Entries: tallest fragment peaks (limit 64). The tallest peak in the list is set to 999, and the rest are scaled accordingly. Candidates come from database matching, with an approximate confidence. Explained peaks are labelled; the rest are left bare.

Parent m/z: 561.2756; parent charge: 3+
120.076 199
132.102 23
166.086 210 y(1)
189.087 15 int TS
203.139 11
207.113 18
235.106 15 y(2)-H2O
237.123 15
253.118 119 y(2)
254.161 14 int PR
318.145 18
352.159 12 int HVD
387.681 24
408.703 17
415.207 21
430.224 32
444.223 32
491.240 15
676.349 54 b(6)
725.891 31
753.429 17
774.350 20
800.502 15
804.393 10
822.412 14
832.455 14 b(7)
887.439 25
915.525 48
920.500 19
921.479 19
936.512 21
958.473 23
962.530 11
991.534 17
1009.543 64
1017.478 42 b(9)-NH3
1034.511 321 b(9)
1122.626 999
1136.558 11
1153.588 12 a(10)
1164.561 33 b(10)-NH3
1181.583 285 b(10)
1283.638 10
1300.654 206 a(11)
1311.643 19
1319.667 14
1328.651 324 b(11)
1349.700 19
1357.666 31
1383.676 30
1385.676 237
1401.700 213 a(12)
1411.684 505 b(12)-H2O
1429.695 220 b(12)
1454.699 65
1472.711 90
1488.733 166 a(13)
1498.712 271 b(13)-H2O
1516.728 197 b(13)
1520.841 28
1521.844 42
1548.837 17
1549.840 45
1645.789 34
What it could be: {"APRHVDRSDFFTSF": "99%"}
Mods: none
Molecular formula: C76H108N22O22
Precursor mass error: +2.4 ppm
Share of listed intensity explained: 57%
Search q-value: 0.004
Source protein: Poly(A) polymerase alpha (PAPOLA, P51003)
Protein positions: 120-133
Measured neutral mass: 1680.805 Da
Order not shown by the fragments: A1-D6, S8-D9

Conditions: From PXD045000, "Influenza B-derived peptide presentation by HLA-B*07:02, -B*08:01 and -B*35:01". Organism of origin: Homo sapiens. Conditions of this sample: strain: C1R.B*07:02; material: B-lymphoblastoid cells; genotype: transfected with HLA-B*07:02; treatment: uninfected; extract: HLA class I peptides immunopurified with W6/32 antibody; fraction: pool 6. Undigested sample; no protease applied. Which instrument? Q Exactive.